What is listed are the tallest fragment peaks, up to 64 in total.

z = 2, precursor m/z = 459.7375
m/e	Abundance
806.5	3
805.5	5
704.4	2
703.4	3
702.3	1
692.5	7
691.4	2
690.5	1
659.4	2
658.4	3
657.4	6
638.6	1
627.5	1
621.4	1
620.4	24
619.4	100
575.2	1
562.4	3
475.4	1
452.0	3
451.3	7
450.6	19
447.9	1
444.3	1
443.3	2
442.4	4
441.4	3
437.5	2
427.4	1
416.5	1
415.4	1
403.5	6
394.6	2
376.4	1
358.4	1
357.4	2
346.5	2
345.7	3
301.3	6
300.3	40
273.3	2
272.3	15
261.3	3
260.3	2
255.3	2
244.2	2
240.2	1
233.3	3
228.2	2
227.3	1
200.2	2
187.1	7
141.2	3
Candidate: LWGSVDGGK
Probability correct: 0.99
Alternatives: nothing close
PTMs: none
Monoisotopic mass: 917.4607 Da
Error: -0.3 ppm
Bond coverage: 4 of 8
Observed mass: 917.460 Da
Order taken from the database: S4-D6, G7-K9
Marked peaks: 187.1 y2-NH3, 261.3 y3, 272.3 a2, 300.3 b2, 403.5 y8++, 450.6 precursor-H2O++, 562.4 y6, 619.4 y7, 620.4 y7 M+1, 658.4 b6, 659.4 b6 M+1, 805.5 y8, 806.5 y8 M+1

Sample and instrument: The study's record names Bathymodiolus thermophilus and Bathymodiolus azoricus. Sample details: material: gill tissue. Proteins were digested with trypsin. MS2 resolution: low (0.5 m/z tolerance).